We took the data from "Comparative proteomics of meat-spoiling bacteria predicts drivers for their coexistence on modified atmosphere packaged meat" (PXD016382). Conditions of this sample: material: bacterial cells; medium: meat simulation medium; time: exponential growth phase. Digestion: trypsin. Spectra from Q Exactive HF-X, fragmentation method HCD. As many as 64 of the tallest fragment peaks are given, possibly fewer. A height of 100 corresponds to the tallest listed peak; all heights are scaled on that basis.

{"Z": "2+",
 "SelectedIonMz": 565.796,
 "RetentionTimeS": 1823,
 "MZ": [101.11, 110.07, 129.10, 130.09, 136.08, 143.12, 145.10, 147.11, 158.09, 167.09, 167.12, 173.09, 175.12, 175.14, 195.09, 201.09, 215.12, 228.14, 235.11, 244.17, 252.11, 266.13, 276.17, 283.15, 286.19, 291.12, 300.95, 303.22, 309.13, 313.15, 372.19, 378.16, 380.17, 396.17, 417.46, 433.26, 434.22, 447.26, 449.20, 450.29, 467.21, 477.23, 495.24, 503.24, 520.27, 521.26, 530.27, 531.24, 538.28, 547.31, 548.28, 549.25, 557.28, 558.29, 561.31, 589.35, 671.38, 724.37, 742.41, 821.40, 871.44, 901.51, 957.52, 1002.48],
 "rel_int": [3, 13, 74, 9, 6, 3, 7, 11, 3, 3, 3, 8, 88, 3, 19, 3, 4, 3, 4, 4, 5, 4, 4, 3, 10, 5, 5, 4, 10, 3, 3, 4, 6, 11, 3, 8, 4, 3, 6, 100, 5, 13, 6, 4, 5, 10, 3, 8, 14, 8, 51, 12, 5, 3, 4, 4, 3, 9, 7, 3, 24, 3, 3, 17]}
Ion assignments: 147.11 -> y1 +K | 447.26 -> y4 +NSV | 561.31 -> y5 +N | 724.37 -> y6 +Y | 871.44 -> y7 +F | 1002.48 -> y8 +M | 129.10 -> y1-H2O | 130.09 -> y1-NH3 | 101.11 -> a1 | 557.28 -> parent-NH3++ | 136.08 -> imm(Y)
Best match: KMFYNNSVK
Conf.: 0.90
Other possibilities: nothing close
Modified residues: none; Molecular formula: C51H79N13O14S; Explained intensity: 24%; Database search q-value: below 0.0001; Protein: Peptide-binding protein (KIJ12_05905, A0A9Q3SZ26); Organism: Leuconostoc gasicomitatum; Measured neutral mass: 1129.577 Da; Stretches of unproven order: N6-V8